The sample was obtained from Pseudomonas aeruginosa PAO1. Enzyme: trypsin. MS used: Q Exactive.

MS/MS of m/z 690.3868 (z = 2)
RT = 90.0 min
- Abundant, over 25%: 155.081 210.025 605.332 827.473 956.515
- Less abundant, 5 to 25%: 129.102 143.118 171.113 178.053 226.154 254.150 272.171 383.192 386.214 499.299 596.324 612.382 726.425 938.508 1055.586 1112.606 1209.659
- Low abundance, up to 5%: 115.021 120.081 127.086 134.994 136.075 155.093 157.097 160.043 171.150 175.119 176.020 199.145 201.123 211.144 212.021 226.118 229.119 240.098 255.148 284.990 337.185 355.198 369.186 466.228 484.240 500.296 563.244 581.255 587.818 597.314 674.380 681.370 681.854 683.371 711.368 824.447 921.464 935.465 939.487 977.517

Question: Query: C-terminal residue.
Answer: R (arginine).

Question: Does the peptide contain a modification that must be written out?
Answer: Nope.

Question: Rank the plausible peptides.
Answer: AVPGVETNLLNPR
Confidence: 99%

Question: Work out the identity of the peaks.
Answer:
  605.332 y11++
  956.515 y8
  827.473 y7
  155.081 internal PG
  272.171 y2
  1112.606 y10
  254.150 internal VPG
  1209.659 y11
  383.192 internal PGVE
  499.299 y4
  726.425 y6
  386.214 y3
  143.118 a2
  1055.586 y9
  129.102 internal GV-CO
  612.382 y5
  596.324 y11-H2O++
  171.113 b2
  938.508 y8-H2O
  175.119 y1
  484.240 internal PGVET
  939.487 y8-NH3
  255.148 y2-NH3
  229.119 internal VE
  369.186 y3-NH3
  201.123 internal VE-CO
  157.097 internal GV
  127.086 internal PG-CO

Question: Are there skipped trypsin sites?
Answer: Zero missed sites.

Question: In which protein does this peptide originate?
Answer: Phosphoenolpyruvate carboxykinase (ATP) (pckA, Q9HTZ7), residues 461 to 473.

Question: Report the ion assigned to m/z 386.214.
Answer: m/z 386.214, ion y3, the last 3 residues (NPR), charge 1+.

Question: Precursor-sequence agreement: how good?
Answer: From the calculated m/z, 690.3857, an error of +1.6 ppm follows.